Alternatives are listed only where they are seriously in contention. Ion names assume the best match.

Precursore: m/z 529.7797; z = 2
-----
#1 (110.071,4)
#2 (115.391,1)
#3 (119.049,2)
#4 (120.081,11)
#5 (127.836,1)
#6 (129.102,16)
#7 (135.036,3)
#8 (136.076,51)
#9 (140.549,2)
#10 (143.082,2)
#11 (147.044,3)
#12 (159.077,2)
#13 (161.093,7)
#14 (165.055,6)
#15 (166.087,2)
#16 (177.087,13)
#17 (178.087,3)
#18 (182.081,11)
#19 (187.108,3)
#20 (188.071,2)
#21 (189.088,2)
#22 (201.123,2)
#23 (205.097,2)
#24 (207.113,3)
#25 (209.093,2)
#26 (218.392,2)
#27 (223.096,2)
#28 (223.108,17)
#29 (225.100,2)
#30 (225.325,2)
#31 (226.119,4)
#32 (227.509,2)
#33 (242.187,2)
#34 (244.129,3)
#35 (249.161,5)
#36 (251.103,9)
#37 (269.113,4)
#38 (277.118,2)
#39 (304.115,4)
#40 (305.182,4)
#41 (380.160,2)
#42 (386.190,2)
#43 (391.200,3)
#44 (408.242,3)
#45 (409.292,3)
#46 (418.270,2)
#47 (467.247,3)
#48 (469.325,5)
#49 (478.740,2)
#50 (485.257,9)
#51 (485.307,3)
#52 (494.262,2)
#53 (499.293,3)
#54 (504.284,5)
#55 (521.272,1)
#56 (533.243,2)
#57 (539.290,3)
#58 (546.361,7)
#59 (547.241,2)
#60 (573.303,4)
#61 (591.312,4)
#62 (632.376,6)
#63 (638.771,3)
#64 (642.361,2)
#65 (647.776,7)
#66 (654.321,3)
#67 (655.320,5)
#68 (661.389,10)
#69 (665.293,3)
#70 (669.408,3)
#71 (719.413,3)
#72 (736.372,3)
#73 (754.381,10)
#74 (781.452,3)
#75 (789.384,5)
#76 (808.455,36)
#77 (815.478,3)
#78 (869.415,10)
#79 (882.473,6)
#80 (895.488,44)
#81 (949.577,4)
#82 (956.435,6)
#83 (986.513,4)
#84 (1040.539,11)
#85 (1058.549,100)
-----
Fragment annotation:
- 177.087: y2 +SA
- 305.182: y3 +K
- 418.270: y4 +L
- 546.361: y5 +K
- 661.389: y6 +D
- 808.455: y7 +F
- 895.488: y8 +S
- 251.103: b2 +YS
- 754.381: b6
- 882.473: b7 +K
- 485.257: b8^2 +S
- 159.077: y2-H2O
- 201.123: y4-NH3^2
- 380.160: b3-H2O
- 736.372: b6-H2O
- 223.108: a2
- 521.272: p-NH3^2
- 1058.549: p
- 242.187: int KL
- 244.129: int DK
- 391.200: int FDK
- 485.307: int DKLK
- 504.284: int FDKL
- 120.081: F immonium
- 136.076: Y immonium
Potential peptides: {"YSFDKLKSA": "99%"}
Modifications: none
Molecular formula: C49H75N11O15
Precursor mass error: +0.4 ppm
Explained intensity: 61%
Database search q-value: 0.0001
Organism: Homo sapiens
Observed mass: 1057.545 Da
Order taken from the database: none

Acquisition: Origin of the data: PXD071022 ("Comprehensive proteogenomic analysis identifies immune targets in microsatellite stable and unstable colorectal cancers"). The origin of the sample is Homo sapiens. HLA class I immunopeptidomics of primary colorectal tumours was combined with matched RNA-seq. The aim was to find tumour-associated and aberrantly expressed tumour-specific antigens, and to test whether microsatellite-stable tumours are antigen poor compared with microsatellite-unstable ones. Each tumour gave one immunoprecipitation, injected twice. The sample: material: primary tumor tissue (colon); clinical group: colorectal adenocarcinoma; extract: HLA class I peptides (W6/32 immunoprecipitation). These are peptides measured without any protease digest. Data acquired on Orbitrap Ascend.